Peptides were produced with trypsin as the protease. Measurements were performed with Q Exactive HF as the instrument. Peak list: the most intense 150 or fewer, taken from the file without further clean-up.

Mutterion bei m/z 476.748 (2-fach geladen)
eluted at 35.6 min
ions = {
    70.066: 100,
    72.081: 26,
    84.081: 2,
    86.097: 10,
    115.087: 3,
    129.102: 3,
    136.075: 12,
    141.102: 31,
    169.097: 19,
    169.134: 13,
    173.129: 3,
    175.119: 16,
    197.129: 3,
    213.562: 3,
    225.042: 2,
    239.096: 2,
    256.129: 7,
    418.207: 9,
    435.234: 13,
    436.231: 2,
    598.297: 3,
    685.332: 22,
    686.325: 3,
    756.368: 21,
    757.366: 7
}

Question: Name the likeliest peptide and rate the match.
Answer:
  VPASYPYR 99%

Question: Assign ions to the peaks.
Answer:
m/z 70.07: Imm-P
m/z 141.10: int. PA-CO
m/z 72.08: Imm-V
m/z 685.33: y5
m/z 756.37: y6
m/z 169.10: int. PA
m/z 175.12: y1
m/z 169.13: a2
m/z 435.23: y3
m/z 136.08: Imm-Y
m/z 418.21: y3-NH3
m/z 256.13: int. PAS
m/z 757.37: y6 isotope
m/z 197.13: b2
m/z 598.30: y4

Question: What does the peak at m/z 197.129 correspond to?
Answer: The ion b2 gives the peak at m/z 197.129; it corresponds to the first 2 residues (VP), charge 1+.

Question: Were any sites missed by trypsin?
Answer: The peptide contains none.

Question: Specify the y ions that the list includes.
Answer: y1, y3, y4, y5 and y6.

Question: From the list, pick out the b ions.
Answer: b2.